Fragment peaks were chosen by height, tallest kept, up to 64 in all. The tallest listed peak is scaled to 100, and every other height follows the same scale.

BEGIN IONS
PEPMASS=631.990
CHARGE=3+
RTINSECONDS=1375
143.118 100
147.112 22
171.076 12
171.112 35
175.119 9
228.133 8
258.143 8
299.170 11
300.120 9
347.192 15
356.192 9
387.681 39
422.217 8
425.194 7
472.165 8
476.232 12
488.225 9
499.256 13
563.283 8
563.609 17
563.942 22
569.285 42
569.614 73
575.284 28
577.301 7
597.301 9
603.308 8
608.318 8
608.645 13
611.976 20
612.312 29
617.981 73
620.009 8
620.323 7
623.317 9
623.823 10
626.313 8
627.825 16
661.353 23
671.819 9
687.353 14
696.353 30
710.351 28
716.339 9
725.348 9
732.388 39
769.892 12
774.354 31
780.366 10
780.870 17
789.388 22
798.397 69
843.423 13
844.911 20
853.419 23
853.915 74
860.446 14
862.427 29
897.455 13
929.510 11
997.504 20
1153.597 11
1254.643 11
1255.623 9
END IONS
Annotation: y1 +K = 147.112, y3 +AE = 347.192, y4 +E = 476.232, y6 +GK = 661.353, y7 +A = 732.388, y8 +Q = 860.446, y9 +H = 997.504, y9 2+ = 499.256, y11 +GV = 1153.597, y11 2+ = 577.301, y12 +T = 1254.643, y12 2+ = 627.825, y13 2+ +H = 696.353, y14 2+ +F = 769.892, y16 2+ +QG = 862.427, y16 3+ = 575.284, b2 +AV = 171.112, b3 +Q = 299.170, b4 +G = 356.192, b9 = 897.455, y2-H2O = 258.143, y8-NH3 = 843.423, y8-NH3 2+ = 422.217, y13-H2O 2+ = 687.353, y15-H2O 2+ = 789.388, y16-H2O 2+ = 853.419, y16-NH3 2+ = 853.915, a2 = 143.118, parent-NH3 3+ = 626.313, VQ internal = 228.133
Peptide matches:
- AVQGFHTGVHQAGKEAEK - 99%
Calculated mass: 1892.9493 Da; Explained intensity: 49%; From protein: Suprabasin (SBSN, Q6UWP8); Taxon: Homo sapiens; Measured neutral mass: 1892.948 Da; Order not fixed by the main ion series: A1-V2, G8-V9, G13-K14, A16-E17

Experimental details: Species of origin: Homo sapiens. Label-free proteomics of skin biopsies comparing lesional and normally looking (uninvolved) skin of plaque psoriasis patients with skin of healthy volunteers. Each patient gave a paired lesional and uninvolved biopsy; volunteers gave one biopsy each (5 per group). Differentially expressed proteins were examined for metabolic changes and estrogen-responsive proteins. Recorded for this sample: material: healthy skin; clinical group: healthy volunteer. Digestion of the proteins employed trypsin. Fragmentation was carried out by HCD, with Q Exactive as the instrument.